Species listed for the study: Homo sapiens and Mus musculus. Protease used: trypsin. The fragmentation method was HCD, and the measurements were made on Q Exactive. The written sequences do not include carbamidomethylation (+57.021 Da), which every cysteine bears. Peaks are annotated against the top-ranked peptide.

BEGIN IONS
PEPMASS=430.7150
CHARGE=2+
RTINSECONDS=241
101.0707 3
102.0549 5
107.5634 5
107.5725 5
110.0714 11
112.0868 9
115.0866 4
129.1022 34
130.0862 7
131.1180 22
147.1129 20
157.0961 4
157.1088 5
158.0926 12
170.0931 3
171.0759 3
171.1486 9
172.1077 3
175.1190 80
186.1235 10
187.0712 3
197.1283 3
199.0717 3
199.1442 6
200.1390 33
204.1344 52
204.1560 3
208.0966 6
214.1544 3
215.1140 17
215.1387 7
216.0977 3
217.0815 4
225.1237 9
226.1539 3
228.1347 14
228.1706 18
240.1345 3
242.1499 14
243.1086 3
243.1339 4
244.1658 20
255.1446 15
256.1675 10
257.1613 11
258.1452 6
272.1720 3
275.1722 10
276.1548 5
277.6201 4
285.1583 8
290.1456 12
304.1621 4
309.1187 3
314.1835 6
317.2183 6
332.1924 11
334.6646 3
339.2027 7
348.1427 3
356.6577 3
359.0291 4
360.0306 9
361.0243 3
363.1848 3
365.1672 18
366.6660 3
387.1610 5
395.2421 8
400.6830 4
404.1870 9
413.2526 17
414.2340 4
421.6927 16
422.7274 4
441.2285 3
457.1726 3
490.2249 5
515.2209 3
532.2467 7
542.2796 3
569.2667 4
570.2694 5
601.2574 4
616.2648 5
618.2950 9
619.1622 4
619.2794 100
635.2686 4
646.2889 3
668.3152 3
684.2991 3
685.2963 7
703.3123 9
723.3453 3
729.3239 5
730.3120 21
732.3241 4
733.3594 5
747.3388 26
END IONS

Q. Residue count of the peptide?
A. Number of residues: 7.

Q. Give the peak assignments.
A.
175.1190	y1 +R
290.1456	y2 +D
404.1870	y3 +N
532.2467	y4 +Q
619.2794	y5 +S
747.3388	y6 +Q
242.1499	b2 +IQ
157.1088	y1-H2O
158.0926	y1-NH3
387.1610	y3-NH3
515.2209	y4-NH3
729.3239	y6-H2O
730.3120	y6-NH3
365.1672	y6-H2O^2
225.1237	b2-NH3
214.1544	a2
101.0707	Imm-Q
112.0868	Imm-R-NH3

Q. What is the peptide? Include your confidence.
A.
1. IQSQNDR 0.99

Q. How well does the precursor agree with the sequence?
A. Taking 430.7147 as the calculated m/z, the error equals +0.8 ppm.